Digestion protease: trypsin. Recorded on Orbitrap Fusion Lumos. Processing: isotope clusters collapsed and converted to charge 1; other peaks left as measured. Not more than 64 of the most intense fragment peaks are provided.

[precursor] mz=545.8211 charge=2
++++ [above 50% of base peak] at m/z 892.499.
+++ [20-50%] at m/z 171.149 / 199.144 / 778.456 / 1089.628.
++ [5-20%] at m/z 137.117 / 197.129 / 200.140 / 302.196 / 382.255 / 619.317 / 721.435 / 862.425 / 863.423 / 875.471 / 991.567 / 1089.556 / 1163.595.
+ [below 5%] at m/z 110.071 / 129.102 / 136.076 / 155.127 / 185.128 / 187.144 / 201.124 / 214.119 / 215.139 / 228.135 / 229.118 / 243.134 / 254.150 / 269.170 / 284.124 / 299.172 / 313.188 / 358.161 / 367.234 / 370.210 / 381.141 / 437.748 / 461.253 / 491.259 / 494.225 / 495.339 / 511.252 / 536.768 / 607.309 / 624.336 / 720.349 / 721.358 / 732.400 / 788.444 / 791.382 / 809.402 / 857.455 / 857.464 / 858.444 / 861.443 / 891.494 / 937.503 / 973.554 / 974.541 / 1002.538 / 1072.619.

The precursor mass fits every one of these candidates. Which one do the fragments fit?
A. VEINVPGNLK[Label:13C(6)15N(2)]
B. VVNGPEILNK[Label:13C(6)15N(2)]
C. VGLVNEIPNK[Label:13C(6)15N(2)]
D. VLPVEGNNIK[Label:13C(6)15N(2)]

(B)
In terms of matched b and y ions, the counts are 4 for A, 11 for B, 3 for C and 3 for D.

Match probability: 99%
Fragment annotation:
- 137.117: y_1-18
- 155.127: y_1
- 171.149: a_2
- 199.144: b_2
- 200.140: internal LN-28
- 214.119: internal VN
- 215.139: internal EI-28
- 228.135: internal LN
- 243.134: internal EI
- 269.170: y_2
- 284.124: internal GPE
- 313.188: b_3
- 370.210: b_4
- 382.255: y_3
- 437.748: y_8-18^2+
- 495.339: y_4
- 721.435: y_6
- 778.456: y_7
- 875.471: y_8-17
- 892.499: y_8
- 973.554: y_9-18
- 974.541: y_9-17
- 991.567: y_9